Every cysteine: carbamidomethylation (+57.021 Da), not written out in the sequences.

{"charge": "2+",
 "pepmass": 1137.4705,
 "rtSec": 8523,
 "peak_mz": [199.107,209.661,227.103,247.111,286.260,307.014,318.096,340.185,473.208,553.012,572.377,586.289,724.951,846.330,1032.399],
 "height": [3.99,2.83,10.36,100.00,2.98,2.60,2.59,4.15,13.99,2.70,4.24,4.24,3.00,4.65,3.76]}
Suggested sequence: VDSDDQWGEYSCVFLPEPM 90%
Modified residues: only the fixed ones
Protein: Basigin (BSG, P35613)
Location: 192-210
Taxon: Homo sapiens
Precursor neutral mass: 2272.926 Da
Identified fragments: [(247.11, "y2"), (473.21, "y4"), (227.10, "internal PE"), (846.33, "b7"), (586.29, "y5"), (340.19, "internal LPE"), (199.11, "internal PE-28"), (1032.40, "b9"), (318.10, "internal DSD")]

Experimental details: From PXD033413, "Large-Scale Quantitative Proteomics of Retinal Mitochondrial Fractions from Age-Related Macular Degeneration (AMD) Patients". Species sampled: Homo sapiens. Label-free quantitative proteomics of organelle (mitochondria)-enriched fractions of retinal pigment epithelium from human donor eyes, comparing donors without AMD (Minnesota Grading System stage 1) with donors with early AMD (stage 2). The aim is to find dysregulation of the RPE mitochondrial proteome during the transition from healthy aging to early AMD. The sample: material: retinal pigment epithelium, organelle-enriched fraction; clinical group: early AMD (Minnesota Grading System stage 2). Enzyme: trypsin. The mass spectrometer was Orbitrap Fusion Lumos.